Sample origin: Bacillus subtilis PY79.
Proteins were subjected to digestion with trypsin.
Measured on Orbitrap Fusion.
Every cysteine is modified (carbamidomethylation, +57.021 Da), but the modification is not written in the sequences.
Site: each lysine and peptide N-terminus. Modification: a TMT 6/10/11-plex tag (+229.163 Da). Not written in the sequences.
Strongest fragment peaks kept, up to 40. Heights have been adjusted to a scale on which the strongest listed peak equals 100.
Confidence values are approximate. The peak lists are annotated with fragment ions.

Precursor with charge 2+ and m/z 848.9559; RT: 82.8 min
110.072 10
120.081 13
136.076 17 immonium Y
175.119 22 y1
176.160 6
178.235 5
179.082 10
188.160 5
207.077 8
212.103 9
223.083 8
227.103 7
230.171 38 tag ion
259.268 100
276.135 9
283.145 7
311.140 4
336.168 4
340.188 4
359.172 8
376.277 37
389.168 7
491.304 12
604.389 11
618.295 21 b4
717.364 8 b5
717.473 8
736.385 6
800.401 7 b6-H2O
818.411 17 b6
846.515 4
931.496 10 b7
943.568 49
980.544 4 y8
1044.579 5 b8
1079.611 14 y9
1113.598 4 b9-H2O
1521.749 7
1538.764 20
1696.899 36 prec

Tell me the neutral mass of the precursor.
1695.897 Da, obtained as 2 × (m/z − 1.00728).

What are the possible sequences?
* SGEDVTLLSYLDR	confident, 99%

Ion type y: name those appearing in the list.
y1, y8 and y9.

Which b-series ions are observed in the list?
b4, b5, b6, b7 and b8.

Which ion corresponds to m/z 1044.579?
m/z 1044.579 corresponds to b8, i.e. the first 8 residues (SGEDVTLL), charge 1+.